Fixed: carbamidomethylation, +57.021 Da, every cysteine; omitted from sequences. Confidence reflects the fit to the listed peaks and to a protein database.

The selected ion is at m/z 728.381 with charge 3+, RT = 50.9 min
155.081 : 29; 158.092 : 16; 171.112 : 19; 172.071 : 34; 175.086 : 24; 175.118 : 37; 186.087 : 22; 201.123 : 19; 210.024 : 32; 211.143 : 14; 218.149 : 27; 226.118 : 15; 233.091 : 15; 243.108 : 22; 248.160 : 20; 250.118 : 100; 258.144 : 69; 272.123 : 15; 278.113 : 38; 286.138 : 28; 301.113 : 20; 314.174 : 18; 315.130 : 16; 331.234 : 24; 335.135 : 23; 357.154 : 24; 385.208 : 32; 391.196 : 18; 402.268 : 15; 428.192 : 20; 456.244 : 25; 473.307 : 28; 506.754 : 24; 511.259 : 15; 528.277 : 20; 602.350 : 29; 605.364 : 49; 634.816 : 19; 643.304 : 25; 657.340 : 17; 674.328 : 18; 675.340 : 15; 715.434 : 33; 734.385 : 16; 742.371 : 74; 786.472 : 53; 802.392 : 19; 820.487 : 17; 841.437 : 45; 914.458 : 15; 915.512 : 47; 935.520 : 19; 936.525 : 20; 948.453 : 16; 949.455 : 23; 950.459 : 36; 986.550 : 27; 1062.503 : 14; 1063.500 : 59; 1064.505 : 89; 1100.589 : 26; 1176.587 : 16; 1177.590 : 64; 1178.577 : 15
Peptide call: NGEKVDVVNGANAEAIEAAIAK (near certain, 99%)
Modifications: none; Monoisotopic mass: 2182.1230 Da; Bonds covered: 17 of 21; From protein: Thioredoxin domain-containing protein (PTTT1_LOCUS14042, A0A8J9X0Y8); Taxon: Phaeodactylum tricornutum; Precursor neutral mass: 2182.121 Da; Order not shown by the fragments: N1-G2, K4-V5, N9-G10, A21-K22
Annotation: b2 172.071; y2-NH3 201.123; y2 218.149; internal NGA 243.108; internal AEA 272.123; b3 301.113; internal NAE 315.130; y3 331.234; internal NGAN 357.154; internal AEAI 385.208; y4 402.268; y5 473.307; b10^2 506.754; b5 528.277; y6 602.350; b13^2 634.816; b6 643.304; y7 715.434; b7 742.371; y8 786.472; b8 841.437; y9 915.512; y10 986.550; y11 1100.589

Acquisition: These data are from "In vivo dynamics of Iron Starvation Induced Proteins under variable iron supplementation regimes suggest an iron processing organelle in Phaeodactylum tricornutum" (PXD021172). Origin (species): Phaeodactylum tricornutum. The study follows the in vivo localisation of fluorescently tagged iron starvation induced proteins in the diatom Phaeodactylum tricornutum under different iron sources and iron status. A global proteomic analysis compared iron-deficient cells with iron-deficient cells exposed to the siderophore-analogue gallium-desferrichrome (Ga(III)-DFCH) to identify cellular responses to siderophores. Recorded for this sample: material: cells. The peptides come from proteins digested with trypsin. Note that the instrument was Q Exactive Plus.